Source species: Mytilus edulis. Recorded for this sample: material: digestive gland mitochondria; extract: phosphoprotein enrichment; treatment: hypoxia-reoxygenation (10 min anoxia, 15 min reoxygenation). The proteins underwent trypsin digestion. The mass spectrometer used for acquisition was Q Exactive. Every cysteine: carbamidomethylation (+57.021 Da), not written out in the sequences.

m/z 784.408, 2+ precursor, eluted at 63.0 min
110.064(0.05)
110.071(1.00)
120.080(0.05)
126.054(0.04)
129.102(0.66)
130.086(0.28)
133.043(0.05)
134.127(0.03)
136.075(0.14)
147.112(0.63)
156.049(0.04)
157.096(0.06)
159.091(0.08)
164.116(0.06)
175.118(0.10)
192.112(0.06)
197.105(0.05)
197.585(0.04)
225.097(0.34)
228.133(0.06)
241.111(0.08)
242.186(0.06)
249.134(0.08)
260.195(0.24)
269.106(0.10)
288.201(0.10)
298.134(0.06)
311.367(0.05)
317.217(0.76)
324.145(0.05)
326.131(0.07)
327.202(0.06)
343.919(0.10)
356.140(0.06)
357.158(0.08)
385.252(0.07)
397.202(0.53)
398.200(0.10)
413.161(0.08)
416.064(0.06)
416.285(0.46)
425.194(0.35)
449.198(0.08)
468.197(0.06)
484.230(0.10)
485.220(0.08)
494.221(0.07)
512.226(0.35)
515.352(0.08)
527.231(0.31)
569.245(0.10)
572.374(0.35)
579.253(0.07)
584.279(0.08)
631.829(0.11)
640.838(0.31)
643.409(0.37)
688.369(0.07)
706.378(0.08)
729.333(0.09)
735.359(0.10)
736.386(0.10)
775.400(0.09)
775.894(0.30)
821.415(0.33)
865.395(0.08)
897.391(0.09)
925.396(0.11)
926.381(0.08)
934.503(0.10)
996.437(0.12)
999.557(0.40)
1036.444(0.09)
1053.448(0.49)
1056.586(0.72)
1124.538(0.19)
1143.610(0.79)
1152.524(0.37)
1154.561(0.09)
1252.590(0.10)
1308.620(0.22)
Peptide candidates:
- VGMHSGPCVAGVVGLK, probability 99%
Share of listed intensity explained: 77%
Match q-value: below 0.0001
Protein's organism: Mytilus edulis
Observed mass: 1566.801 Da
Order taken from the database: V1-G2, P7-V9
Assignments: 110.071 -> immonium H; 129.102 -> a2; 130.086 -> y1-NH3; 133.043 -> immonium C(cam); 147.112 -> y1; 157.096 -> b2; 225.097 -> internal HS; 228.133 -> internal VAG; 241.111 -> internal MH-CO; 242.186 -> y2-H2O; 260.195 -> y2; 269.106 -> internal MH; 317.217 -> y3; 327.202 -> internal VAGV; 357.158 -> internal PCV; 397.202 -> a4; 416.285 -> y4; 425.194 -> b4; 484.230 -> a5; 494.221 -> b5-H2O; 512.226 -> b5; 515.352 -> y5; 527.231 -> b11++; 569.245 -> b6; 572.374 -> y6; 584.279 -> internal PCVAGV; 631.829 -> y13-H2O++; 640.838 -> y13++; 643.409 -> y7; 775.400 -> prec-H2O++; 775.894 -> prec-NH3++; 925.396 -> b9; 996.437 -> b10; 999.557 -> y10; 1053.448 -> b11; 1056.586 -> y11; 1143.610 -> y12; 1152.524 -> b12; 1308.620 -> b14